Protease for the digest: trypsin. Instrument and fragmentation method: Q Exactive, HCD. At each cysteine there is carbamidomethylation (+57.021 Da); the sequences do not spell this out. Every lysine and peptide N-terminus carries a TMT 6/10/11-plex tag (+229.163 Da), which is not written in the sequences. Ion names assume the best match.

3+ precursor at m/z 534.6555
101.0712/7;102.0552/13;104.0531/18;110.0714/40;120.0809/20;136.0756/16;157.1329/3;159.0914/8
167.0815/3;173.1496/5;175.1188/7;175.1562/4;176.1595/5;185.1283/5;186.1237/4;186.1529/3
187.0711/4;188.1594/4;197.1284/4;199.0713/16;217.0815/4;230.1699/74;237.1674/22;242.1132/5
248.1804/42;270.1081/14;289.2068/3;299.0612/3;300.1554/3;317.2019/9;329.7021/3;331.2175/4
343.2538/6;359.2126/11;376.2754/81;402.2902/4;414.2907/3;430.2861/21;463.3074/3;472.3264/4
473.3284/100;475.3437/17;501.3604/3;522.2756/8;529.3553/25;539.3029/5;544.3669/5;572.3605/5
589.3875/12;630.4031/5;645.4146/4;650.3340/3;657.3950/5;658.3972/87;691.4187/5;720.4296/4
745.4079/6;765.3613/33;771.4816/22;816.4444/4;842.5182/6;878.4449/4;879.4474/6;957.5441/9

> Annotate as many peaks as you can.
immonium E at 102.0552, internal-IA-CO at 157.1329, internal-IA at 185.1283, internal-AD at 187.0711, internal-DT-H2O at 199.0713, internal-DT at 217.0815, whole tag at 230.1699, y2++ at 237.1674, a1 at 289.2068, internal-IAD at 300.1554, b1 at 317.2019, y1 at 376.2754, a2 at 402.2902, b2 at 430.2861, y2 at 473.3284, a3 at 501.3604, b3 at 529.3553, y3 at 544.3669, a4 at 630.4031, y4 at 645.4146, b4 at 658.3972, b5 at 771.4816, b6 at 842.5182, b7 at 957.5441

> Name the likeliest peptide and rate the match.
* SLVEIADTAPK (99%)
Probably co-isolated: EYQDLMNVK, 3+, precursor 533.29. Ions: y2 at 475.3437, b2 at 522.2756, y3 at 589.3875, b3 at 650.3340, y4 at 720.4296, b4 at 765.3613, b5 at 878.4449